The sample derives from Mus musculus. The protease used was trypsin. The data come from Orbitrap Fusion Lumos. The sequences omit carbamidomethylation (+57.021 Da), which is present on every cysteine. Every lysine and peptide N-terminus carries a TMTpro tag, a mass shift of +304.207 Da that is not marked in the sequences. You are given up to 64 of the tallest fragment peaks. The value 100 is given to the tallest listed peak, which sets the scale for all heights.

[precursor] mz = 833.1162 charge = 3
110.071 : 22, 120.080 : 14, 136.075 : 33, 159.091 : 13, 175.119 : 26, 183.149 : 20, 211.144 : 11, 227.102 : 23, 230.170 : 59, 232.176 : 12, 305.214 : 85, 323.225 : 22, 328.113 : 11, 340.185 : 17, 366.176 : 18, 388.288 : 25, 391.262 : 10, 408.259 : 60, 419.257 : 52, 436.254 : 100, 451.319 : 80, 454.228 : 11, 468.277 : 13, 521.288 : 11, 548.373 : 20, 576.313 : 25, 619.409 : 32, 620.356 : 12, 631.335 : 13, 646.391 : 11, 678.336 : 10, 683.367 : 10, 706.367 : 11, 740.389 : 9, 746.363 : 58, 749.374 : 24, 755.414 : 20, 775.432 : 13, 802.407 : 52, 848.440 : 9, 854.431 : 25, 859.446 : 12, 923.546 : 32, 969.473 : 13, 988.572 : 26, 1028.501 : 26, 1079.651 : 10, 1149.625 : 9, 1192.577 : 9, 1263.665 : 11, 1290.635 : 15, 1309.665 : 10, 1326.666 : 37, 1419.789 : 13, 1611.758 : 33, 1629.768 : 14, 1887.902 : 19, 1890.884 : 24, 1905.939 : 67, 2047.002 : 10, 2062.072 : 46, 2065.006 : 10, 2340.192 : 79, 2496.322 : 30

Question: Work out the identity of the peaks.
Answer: 451.32: y1 +K; 923.55: y5; 1079.65: y6 +R; 1419.79: y9 +NPE; 2062.07: y15; 436.25: b1 +M; 646.39: b3 +PI; 775.43: b4 +E; 1192.58: b8; 2047.00: b15; 408.26: a1; 340.19: internal PIE; 120.08: immonium F; 305.21: tag ion

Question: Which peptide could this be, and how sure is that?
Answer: MPIESSENPERPFLDK
Confidence: 99%

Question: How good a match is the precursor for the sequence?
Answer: The expected m/z is 833.1133, making the error +3.5 ppm.

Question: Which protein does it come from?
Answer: Cyclin-T1 (Ccnt1, Q9QWV9), residues 438 to 453.